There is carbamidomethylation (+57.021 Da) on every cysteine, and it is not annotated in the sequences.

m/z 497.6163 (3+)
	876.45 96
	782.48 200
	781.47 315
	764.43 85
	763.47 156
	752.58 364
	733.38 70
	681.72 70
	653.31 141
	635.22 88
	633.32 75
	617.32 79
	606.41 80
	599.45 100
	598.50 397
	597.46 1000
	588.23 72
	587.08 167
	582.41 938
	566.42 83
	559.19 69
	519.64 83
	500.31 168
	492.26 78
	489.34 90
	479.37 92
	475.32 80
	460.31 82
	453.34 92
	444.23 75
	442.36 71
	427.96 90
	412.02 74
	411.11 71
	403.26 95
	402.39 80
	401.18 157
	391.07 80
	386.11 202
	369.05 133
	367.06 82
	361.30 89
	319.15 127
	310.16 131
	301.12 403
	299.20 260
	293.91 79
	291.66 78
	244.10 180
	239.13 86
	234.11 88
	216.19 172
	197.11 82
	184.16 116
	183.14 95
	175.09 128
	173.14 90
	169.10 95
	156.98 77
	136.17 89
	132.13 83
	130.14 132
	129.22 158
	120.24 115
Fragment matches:
175.09  y1 +R
401.18  y3 +LL
500.31  y4 +V
597.46  y5 +P
299.20  y5^2
681.72  y12^2
234.11  b4^2
653.31  b6 +AD
781.47  b7 +Q
391.07  b7^2
876.45  b8-H2O
598.50  y5+i
782.48  b7+i
Leading candidate: EVTHADQLPVLLR (99%)
Mods: none
Molecular formula: C66H111N19O20
Calculated mass: 1489.8253 Da
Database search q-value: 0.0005
Neutral mass: 1489.827 Da
Residues the ladder does not order: V2-H4, A5-D6

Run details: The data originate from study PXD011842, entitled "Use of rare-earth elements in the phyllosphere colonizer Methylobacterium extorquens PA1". The sample derives from Methylorubrum extorquens PA1. Experimental condition: strain: PA1; material: bacterial cells. Protease: trypsin. Mass spectrometer: Orbitrap Fusion. Fragmentation method: HCD. Fragment tolerance: 0.5 m/z.